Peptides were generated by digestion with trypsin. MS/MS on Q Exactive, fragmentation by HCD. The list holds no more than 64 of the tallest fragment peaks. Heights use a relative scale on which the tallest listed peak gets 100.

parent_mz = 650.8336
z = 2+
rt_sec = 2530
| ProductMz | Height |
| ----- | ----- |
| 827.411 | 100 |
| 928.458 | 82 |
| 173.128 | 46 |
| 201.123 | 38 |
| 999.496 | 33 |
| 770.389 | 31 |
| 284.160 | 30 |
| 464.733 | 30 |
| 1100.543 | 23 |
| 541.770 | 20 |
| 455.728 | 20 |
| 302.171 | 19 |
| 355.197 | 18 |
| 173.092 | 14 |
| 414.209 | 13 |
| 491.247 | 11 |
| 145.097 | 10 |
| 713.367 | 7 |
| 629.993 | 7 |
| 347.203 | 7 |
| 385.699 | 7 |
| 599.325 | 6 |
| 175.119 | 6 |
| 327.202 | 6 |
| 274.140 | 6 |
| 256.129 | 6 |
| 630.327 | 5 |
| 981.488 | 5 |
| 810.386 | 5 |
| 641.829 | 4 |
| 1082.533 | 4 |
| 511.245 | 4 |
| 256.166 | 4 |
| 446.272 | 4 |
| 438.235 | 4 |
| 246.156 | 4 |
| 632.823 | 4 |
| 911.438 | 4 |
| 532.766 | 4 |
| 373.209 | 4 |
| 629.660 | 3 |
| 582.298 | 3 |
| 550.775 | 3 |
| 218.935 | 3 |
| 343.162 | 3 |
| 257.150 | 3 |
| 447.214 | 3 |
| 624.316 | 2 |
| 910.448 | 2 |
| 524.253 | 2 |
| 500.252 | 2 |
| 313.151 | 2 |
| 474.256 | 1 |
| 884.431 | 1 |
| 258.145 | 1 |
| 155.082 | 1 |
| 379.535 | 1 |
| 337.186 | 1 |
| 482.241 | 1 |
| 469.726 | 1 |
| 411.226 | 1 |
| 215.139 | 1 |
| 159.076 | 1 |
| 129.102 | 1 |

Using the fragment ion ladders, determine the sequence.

Converting the precursor at m/z 650.8336 (2+) to neutral mass gives 1299.653 Da.

The y-ion series, read from the C-terminus, with a start of 19.018 (water plus a proton):
y1 175.119: +156.101 = R
y2 246.156: +71.037 = A
y3 347.203: +101.047 = T
y4 446.272: +99.069 = V
y5 599.325: +153.053 = H(+15.99)
y6 713.367: +114.042 = N
y7 770.389: +57.022 = G
y8 827.411: +57.022 = G
y9 928.458: +101.047 = T
y10 999.496: +71.038 = A
y11 1100.543: +101.047 = T
Going from the last y ion to the whole peptide (MH+): 200.12 = a gap that may be L/I + S, or T + V (this step gives no order)

b series, reading in from the N-terminus, initial value a proton (1.007):
b2 201.123: +200.116 = a gap that may be L/I + S, or T + V (this step gives no order)
b3 302.171: +101.048 = T
b4 373.209: +71.038 = A
b5 474.256: +101.047 = T

Result: <gap 200.116>TATGGNH[Oxidation]VTAR, incomplete where a mass is shown.

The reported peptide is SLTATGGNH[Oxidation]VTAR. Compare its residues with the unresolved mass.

200.116 = SL (calculated 200.116)
Total: 1299.653 Da calculated, 1299.653 Da from the precursor.

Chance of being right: 90%
Interpreted peaks:
| m/z | ion |
|---|---|
| 145.097 | int. TA-CO |
| 155.082 | int. TA-H2O |
| 159.076 | int. TG |
| 173.092 | int. TA |
| 173.128 | a2 |
| 175.119 | y1 |
| 201.123 | b2 |
| 215.139 | int. LT |
| 246.156 | y2 |
| 256.129 | int. TAT-H2O |
| 274.140 | int. TAT |
| 284.160 | b3-H2O |
| 302.171 | b3 |
| 347.203 | y3 |
| 355.197 | b4-H2O |
| 373.209 | b4 |
| 385.699 | y7++ |
| 414.209 | y8++ |
| 446.272 | y4 |
| 455.728 | y9-H2O++ |
| 464.733 | y9++ |
| 474.256 | b5 |
| 491.247 | y10-H2O++ |
| 500.252 | y10++ |
| 541.770 | y11-H2O++ |
| 550.775 | y11++ |
| 582.298 | y5-NH3 |
| 599.325 | y5 |
| 641.829 | p-H2O++ |
| 713.367 | y6 |
| 770.389 | y7 |
| 810.386 | y8-NH3 |
| 827.411 | y8 |
| 910.448 | y9-H2O |
| 911.438 | y9-NH3 |
| 928.458 | y9 |
| 981.488 | y10-H2O |
| 999.496 | y10 |
| 1082.533 | y11-H2O |
| 1100.543 | y11 |